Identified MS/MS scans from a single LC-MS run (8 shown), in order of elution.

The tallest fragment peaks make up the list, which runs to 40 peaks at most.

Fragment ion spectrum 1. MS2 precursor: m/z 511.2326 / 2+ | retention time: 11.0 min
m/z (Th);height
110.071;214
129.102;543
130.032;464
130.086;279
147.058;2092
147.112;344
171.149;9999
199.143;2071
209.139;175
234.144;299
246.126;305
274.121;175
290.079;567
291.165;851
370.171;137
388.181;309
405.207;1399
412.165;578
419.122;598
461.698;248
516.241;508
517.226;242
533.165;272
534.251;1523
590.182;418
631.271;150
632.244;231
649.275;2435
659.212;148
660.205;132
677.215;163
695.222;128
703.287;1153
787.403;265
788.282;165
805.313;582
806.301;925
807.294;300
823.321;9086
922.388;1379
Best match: VVC[+71.0371]DENGSK
Confidence: high, 90%
Close rivals: none close
Peak identities: 129.102 [y1-H2O] | 130.086 [y1-NH3] | 147.112 [y1] | 171.149 [a2] | 199.143 [b2] | 234.144 [y2] | 246.126 [internal VC[+71.0371]-CO] | 274.121 [internal VC[+71.0371]] | 290.079 [internal C[+71.0371]D] | 291.165 [y3] | 388.181 [y4-NH3] | 405.207 [y4] | 412.165 [y7 2+] | 419.122 [internal C[+71.0371]DE] | 461.698 [y8 2+] | 516.241 [y5-H2O] | 517.226 [y5-NH3] | 533.165 [internal C[+71.0371]DEN] | 534.251 [y5] | 631.271 [y6-H2O] | 632.244 [y6-NH3] | 649.275 [y6] | 805.313 [y7-H2O] | 806.301 [y7-NH3] | 823.321 [y7] | 922.388 [y8]

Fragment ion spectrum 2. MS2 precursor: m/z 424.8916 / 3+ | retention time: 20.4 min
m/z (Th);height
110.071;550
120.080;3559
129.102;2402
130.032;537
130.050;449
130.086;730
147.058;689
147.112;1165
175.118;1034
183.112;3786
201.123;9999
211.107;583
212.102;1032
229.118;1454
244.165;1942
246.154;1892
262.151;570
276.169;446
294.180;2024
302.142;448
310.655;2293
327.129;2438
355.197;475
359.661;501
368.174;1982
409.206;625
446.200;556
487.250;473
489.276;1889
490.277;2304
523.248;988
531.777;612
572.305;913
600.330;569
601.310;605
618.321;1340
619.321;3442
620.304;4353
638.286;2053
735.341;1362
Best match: KIGAC[+71.0371]ELNEPK
Confidence: high, 90%
Close rivals: none close
From protein: ATP-dependent RNA helicase DHX29 (DHX29, Q7Z478) | Organism: Homo sapiens
Peak identities: 129.102 [y1-H2O] | 130.086 [y1-NH3] | 147.112 [y1] | 244.165 [y2] | 355.197 [y3-H2O] | 487.250 [y4] | 600.330 [y5]

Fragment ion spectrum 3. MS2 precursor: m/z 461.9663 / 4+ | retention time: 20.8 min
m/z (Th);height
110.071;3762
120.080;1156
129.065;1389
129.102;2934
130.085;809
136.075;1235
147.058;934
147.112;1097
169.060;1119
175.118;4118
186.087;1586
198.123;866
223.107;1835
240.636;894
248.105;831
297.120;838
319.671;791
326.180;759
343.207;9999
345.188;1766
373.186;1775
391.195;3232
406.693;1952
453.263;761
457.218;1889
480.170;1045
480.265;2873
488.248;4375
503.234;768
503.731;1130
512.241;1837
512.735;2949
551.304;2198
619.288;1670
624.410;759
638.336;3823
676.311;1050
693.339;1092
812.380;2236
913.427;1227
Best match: KFDPMGQQTC[+71.0371]SAHPAR
Confidence: high, 90%
Close rivals: none close
From protein: H/ACA ribonucleoprotein complex subunit 3 (NOP10, Q9NPE3) | Organism: Homo sapiens
Peak identities: 110.071 [imm H] | 120.080 [imm F] | 175.118 [y1] | 186.087 [internal GQ] | 240.636 [y4 2+] | 319.671 [y6 2+] | 326.180 [y3-NH3] | 343.207 [y3] | 373.186 [b3-H2O] | 391.195 [b3] | 406.693 [y7 2+] | 457.218 [y8 2+] | 480.265 [y4] | 488.248 [b4] | 512.241 [y9-H2O 2+] | 512.735 [y9-NH3 2+] | 551.304 [y5] | 619.288 [b5] | 638.336 [y6] | 676.311 [b6] | 812.380 [y7] | 913.427 [y8]

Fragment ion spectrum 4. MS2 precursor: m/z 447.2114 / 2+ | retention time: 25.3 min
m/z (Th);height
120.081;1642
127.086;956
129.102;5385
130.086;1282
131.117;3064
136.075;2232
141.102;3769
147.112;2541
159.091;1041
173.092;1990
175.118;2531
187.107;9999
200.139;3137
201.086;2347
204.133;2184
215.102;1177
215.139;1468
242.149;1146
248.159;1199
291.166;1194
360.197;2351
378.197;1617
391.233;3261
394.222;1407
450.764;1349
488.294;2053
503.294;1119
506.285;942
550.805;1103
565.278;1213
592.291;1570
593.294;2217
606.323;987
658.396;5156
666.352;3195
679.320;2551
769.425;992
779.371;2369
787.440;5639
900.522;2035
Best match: DVNC[+71.0371]PFK
Confidence: high, 90%
Close rivals: none close
From protein: RNA transcription, translation and transport factor protein (RTRAF, Q9Y224) | Organism: Homo sapiens
Peak identities: 120.081 [imm F] | 129.102 [y1-H2O] | 130.086 [y1-NH3] | 147.112 [y1] | 187.107 [a2] | 215.102 [b2] | 391.233 [y3] | 565.278 [y4] | 679.320 [y5]

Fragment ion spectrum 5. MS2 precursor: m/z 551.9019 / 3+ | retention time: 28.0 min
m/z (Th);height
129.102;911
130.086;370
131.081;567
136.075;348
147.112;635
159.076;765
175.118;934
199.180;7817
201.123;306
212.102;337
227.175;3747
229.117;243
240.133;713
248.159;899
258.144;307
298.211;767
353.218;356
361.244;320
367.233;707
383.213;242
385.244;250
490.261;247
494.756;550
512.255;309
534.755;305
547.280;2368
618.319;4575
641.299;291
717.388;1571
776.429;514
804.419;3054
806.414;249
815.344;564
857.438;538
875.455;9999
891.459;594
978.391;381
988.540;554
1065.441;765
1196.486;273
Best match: ASADLMSYC[+71.0371]EEHAR
Confidence: high, 90%
Close rivals: none close
From protein: Guanine nucleotide-binding protein G(I)/G(S)/G(O) subunit gamma-12 (GNG12, Q9UBI6) | Organism: Homo sapiens
Peak identities: 131.081 [a2] | 136.075 [imm Y] | 159.076 [b2] | 175.118 [y1] | 212.102 [b3-H2O] | 383.213 [y3] | 512.255 [y4] | 641.299 [y5] | 815.344 [y6] | 1065.441 [y8] | 1196.486 [y9]
Apparently also in the isolation window: LIASVAGSVER (2+, m/z 551.31): 227.175 [b2] | 298.211 [b3] | 385.244 [b4] | 490.261 [y4] | 547.280 [y5] | 618.319 [y6] | 717.388 [y7] | 804.419 [y8] | 875.455 [y9] | 988.540 [y10]

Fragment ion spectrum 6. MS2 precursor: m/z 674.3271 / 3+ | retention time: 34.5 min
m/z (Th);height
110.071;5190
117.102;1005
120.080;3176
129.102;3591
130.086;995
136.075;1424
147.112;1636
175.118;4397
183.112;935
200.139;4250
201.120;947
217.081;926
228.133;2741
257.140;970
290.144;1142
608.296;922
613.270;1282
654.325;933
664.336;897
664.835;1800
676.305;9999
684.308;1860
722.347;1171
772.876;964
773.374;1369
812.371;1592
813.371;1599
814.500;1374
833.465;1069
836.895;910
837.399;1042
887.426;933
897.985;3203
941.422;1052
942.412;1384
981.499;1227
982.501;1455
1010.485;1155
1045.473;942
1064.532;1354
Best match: SESIHVTLNVEQAC[+71.0371]YTR
Confidence: high, 90%
Close rivals: none close
From protein: Unconventional myosin-Ie (MYO1E, Q12965) | Organism: Homo sapiens
Peak identities: 110.071 [imm H] | 136.075 [imm Y] | 175.118 [y1] | 217.081 [b2] | 613.270 [y4] | 684.308 [y5] | 812.371 [y6] | 813.371 [y6 iso1] | 941.422 [y7] | 981.499 [b9] | 982.501 [b9 iso1]

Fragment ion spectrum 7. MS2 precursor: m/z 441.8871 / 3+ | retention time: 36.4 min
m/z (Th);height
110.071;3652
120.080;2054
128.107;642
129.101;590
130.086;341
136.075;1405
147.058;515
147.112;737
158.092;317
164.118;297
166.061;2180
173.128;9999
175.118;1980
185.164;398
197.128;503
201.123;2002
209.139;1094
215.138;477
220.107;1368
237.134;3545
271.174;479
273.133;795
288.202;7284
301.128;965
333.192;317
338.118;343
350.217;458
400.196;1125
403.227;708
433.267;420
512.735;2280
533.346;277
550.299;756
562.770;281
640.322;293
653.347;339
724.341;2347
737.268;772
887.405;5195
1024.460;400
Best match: SLVHYC[+71.0371]FDLR
Confidence: high, 90%
Close rivals: none close
From protein: Replication factor C subunit 1 (RFC1, P35251) | Organism: Homo sapiens
Peak identities: 110.071 [imm H] | 120.080 [imm F] | 136.075 [imm Y] | 158.092 [y1-NH3] | 173.128 [a2] | 175.118 [y1] | 201.123 [b2] | 209.139 [internal VH-CO] | 237.134 [internal VH] | 271.174 [y2-NH3] | 273.133 [internal HY-CO] | 288.202 [y2] | 301.128 [internal HY] | 338.118 [internal YC[+71.0371]] | 350.217 [internal LVH] | 400.196 [internal VHY] | 403.227 [y3] | 512.735 [y7 2+] | 550.299 [y4] | 724.341 [y5] | 887.405 [y6] | 1024.460 [y7]

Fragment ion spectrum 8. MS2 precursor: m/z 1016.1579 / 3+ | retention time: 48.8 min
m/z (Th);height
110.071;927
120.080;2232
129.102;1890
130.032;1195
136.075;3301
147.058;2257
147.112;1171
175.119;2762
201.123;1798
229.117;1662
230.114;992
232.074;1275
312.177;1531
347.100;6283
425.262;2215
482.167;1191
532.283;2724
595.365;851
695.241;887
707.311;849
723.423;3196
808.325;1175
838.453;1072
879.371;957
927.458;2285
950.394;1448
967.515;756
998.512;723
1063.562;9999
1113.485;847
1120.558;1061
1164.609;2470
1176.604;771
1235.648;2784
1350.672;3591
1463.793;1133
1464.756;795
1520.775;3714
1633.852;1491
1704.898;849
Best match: C[+71.0371]GDYGGALAAYTQALGLDATPQDQAVLHR
Confidence: high, 90%
Close rivals: none close
From protein: Protein unc-45 homolog A (UNC45A, Q9H3U1) | Organism: Homo sapiens
Peak identities: 110.071 [imm H] | 136.075 [imm Y] | 147.058 [a1] | 175.119 [y1] | 201.123 [internal LD-CO] | 229.117 [internal LD] | 230.114 [internal TQ] | 232.074 [b2] | 312.177 [y2] | 347.100 [b3] | 425.262 [y3] | 532.283 [y9 2+] | 595.365 [y5] | 695.241 [b7] | 723.423 [y6] | 808.325 [b8] | 838.453 [y7] | 879.371 [b9] | 950.394 [b10] | 967.515 [y18 2+] | 1063.562 [y9] | 1164.609 [y10] | 1176.604 [y22 2+] | 1235.648 [y11] | 1350.672 [y12] | 1520.775 [y14] | 1633.852 [y15] | 1704.898 [y16]

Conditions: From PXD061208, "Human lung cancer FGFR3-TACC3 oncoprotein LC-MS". The sample is from Homo sapiens. Conditions of this sample: strain: A549; material: cell lysate immunoprecipitate; genotype: FGFR3 overexpression; extract: anti-FLAG immunoprecipitation. Digested with trypsin. Fragmentation was carried out by HCD, with Orbitrap Exploris 480 as the instrument.